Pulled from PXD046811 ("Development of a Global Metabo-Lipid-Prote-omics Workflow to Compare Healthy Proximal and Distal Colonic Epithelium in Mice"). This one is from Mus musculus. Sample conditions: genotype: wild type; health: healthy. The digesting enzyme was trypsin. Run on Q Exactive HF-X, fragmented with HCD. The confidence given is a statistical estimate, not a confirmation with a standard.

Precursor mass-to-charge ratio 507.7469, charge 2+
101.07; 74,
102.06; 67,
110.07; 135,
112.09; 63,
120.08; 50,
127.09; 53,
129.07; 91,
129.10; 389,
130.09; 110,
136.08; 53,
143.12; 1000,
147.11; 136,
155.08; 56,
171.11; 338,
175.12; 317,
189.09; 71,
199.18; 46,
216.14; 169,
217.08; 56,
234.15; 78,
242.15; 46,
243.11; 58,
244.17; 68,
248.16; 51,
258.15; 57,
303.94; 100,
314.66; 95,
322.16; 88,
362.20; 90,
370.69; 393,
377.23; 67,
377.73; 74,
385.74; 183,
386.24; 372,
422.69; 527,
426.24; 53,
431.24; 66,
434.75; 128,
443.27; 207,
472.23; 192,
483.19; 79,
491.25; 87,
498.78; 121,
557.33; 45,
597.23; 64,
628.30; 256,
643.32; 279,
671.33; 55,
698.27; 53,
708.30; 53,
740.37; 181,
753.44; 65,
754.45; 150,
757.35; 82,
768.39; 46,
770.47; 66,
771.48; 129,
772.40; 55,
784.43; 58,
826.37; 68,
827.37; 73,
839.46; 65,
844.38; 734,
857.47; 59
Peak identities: Imm-E 102.06; Imm-H 110.07; y1-H2O 129.10; y1-NH3 130.09; a2 143.12; y1 147.11; b2 171.11; SE-CO internal 189.09; SE internal 217.08; y2 248.16; b3 258.15; y5++ 314.66; y3 362.20; y7++ 422.69; y8++ 472.23; SEHE internal 483.19; y4 491.25; y5 628.30; y6 757.35; y7-H2O 826.37; y7 844.38
Putative peptide: AVSEHENTK
Conf.: almost certain, 99%
Mods: none; Calculated mass: 1013.4778 Da; Mass error: +1.4 ppm; Explained intensity: 50%; Termini: one end was not made by the enzyme; Residues whose order the peaks leave open: none